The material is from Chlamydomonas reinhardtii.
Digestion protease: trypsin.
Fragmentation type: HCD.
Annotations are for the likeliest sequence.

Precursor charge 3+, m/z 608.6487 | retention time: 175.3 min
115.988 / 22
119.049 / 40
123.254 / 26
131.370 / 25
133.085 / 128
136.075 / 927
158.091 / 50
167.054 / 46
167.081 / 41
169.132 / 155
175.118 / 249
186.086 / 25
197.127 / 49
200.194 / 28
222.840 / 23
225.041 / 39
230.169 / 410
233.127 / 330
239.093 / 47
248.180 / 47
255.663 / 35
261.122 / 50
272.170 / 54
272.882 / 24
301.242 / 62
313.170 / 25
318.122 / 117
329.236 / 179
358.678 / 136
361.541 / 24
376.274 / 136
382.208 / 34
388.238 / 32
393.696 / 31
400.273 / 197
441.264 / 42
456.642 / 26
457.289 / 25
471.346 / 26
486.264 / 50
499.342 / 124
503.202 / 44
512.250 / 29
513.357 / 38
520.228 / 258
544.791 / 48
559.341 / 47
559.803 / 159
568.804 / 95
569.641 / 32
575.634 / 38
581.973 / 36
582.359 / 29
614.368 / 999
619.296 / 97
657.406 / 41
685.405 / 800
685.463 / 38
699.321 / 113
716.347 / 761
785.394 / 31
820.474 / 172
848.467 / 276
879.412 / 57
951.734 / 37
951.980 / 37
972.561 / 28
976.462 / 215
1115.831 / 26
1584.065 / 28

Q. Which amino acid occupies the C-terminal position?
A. Arginine (R).

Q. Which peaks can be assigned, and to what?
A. 136.075 (imm. Y); 158.091 (y1-NH3); 169.132 (PV-CO internal); 175.118 (y1); 186.086 (GQ internal); 197.127 (PV internal); 230.169 (cleaved tag); 233.127 (YP-CO internal); 261.122 (YP internal); 301.242 (a1); 318.122 (y2-NH3); 329.236 (b1); 358.678 (y6(2+)); 382.208 (PVGQ internal); 400.273 (b2); 471.346 (a3); 499.342 (b3); 503.202 (y4-NH3); 520.228 (y4); 614.368 (b4); 619.296 (y5); 657.406 (a5); 685.405 (b5); 699.321 (y6-NH3); 716.347 (y6); 820.474 (a6); 848.467 (b6); 879.412 (y7); 976.462 (y8)

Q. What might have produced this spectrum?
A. [+229.1629]-VAVDAYPYPVGQC[+57.0215]R
How sure: high

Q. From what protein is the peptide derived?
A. Mastigoneme-like protein (Q8LRM7), residues 1208 to 1221; the same sequence is also encoded elsewhere (other genes: 1).